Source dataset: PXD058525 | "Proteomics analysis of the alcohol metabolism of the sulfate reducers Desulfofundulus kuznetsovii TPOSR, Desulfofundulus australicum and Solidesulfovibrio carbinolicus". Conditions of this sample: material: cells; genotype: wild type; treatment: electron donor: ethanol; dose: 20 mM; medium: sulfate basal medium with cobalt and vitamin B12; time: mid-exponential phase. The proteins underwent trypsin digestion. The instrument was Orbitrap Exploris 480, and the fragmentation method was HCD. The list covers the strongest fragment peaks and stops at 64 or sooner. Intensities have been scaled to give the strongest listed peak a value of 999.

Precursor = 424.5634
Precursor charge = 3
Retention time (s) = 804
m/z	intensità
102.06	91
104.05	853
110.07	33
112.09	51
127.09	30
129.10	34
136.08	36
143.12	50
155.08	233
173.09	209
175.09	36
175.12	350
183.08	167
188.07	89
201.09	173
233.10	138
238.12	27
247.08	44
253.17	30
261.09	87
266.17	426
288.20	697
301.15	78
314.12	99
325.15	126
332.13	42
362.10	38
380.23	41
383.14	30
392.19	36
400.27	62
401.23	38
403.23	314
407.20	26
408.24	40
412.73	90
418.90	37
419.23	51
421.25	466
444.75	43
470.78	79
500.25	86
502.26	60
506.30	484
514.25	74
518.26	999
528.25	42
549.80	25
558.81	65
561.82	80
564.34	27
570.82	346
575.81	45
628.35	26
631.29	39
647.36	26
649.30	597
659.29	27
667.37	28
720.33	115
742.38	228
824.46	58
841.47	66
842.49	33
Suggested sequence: MEAVPYHLRR (confidence 0.99)
Chemical formula: C56H90N18O14S
Monoisotopic mass: 1270.6605 Da
Precursor mass error: +6.2 ppm
Bond coverage: 5 of 9
Observed mass: 1270.668 Da
Order not fixed by the main ion series: P5-R9
Identified fragments:
y1 175.12
y6(2+) 421.25
y7(2+) 470.78
y8(2+) 506.30
y9(2+) 570.82
b2 261.09
b3 332.13
y4-17 564.34
y6-17 824.46
y6-17(2+) 412.73
y9-18(2+) 561.82
b3-18 314.12
a2 233.10
int(PYHLR) 667.37
Imm-E 102.06
Imm-M 104.05
Imm-H 110.07
Imm-R-17 112.09
Imm-Y 136.08
Apparently also in the isolation window: EAMDDLR, 2+, precursor 425.19. Ions: b2 201.09, y2 288.20, y3 403.23, y4 518.26, y5 649.30, y6 720.33